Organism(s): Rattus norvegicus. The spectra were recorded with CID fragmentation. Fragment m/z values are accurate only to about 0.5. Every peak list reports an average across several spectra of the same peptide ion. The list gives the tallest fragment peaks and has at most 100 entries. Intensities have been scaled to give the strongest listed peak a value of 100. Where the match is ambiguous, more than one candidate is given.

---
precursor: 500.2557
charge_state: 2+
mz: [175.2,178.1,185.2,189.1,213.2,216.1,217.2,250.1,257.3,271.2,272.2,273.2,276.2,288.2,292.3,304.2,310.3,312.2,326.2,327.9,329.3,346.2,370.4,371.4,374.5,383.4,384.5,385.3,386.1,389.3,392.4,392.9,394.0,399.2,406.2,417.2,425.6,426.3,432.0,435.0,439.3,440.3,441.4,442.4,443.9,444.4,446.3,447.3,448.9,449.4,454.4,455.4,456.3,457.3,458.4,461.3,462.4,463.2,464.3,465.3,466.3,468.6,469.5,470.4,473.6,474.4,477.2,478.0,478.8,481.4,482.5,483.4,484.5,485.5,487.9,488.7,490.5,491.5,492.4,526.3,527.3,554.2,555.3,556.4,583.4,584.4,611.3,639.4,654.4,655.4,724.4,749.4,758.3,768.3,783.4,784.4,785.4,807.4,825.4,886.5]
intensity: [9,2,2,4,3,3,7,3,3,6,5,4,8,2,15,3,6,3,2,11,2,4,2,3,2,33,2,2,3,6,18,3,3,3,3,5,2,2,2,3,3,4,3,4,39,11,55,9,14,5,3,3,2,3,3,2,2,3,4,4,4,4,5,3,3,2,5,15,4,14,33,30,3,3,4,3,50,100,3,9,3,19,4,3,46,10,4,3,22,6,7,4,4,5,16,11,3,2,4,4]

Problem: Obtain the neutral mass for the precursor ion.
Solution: Using (m/z − 1.00728) × 2, the mass is 998.497 Da.

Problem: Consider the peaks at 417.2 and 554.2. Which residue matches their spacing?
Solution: Here the gap is 137.0, a match for histidine (H) with its residue mass of 137.1.

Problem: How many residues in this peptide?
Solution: It contains 9 residues.

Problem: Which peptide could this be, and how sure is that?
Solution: LCEAHGITR
Confidence in the match: 0.99

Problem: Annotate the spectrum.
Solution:
* 491.5 = precursor-18(2+)
* 446.3 = y4
* 583.4 = y5
* 443.9 = y8(2+)
* 383.4 = y7-18(2+)
* 654.4 = y6
* 554.2 = b5
* 392.4 = y7(2+)
* 783.4 = y7
* 292.3 = y5(2+)
* 327.9 = y6(2+)
* 584.4 = y5 isotope
* 175.2 = y1
* 447.3 = y4 isotope
* 526.3 = a5
* 276.2 = y2
* 724.4 = b7
* 217.2 = b2
* 389.3 = y3
* 655.4 = y6 isotope
* 417.2 = b4
* 189.1 = a2
* 346.2 = b3
* 611.3 = b6
* 555.3 = b5 isotope
* 825.4 = b8
* 886.5 = y8
* 399.2 = b4-18
* 807.4 = b8-18

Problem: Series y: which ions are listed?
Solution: y1, y2, y3, y4, y5, y6, y7 and y8.

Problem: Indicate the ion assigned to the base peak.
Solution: m/z 491.5 represents precursor-18(2+), namely the whole peptide after loss of water.

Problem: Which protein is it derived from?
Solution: Major urinary protein (P02761), residues 156 to 164.